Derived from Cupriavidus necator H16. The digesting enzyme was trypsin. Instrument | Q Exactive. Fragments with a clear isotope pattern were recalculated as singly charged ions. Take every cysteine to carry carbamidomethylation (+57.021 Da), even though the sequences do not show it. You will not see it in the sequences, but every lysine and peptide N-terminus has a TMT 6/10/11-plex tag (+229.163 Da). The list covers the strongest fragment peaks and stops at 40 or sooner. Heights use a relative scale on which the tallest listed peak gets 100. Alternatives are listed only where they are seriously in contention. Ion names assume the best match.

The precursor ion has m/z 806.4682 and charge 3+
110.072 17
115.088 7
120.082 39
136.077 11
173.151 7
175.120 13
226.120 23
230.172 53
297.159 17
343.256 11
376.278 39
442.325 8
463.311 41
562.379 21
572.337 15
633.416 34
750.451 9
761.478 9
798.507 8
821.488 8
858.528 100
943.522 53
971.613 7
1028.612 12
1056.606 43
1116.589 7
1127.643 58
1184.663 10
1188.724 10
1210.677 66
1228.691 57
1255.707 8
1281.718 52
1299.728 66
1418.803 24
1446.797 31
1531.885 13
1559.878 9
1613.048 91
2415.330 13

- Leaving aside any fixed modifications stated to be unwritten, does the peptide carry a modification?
  No, nothing to report.

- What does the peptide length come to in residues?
  The peptide is 19 residues long.

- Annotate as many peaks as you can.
  - y1+ +K, 376.278
- y2+ +S, 463.311
- y3+ +V, 562.379
- y4+ +A, 633.416
- y5+ +Q, 761.478
- y6+ +P, 858.528
- y7+ +L, 971.613
- b3+ +RAD, 572.337
- b7+, 943.522
- b8+ +L, 1056.606
- b9+ +A, 1127.643
- b10+ +T, 1228.691
- b11+ +A, 1299.728
- b12+ +F, 1446.797
- b13+ +L, 1559.878
- b10-H2O+, 1210.677
- b11-H2O+, 1281.718
- a8+, 1028.612
- a12+, 1418.803
- a13+, 1531.885
- int(PQ), 226.120
- int(PQA), 297.159
- imm(F), 120.082
- tag ion, 230.172

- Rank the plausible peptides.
  RADGSLNLATAFLPQAVSK
Estimated confidence: 0.99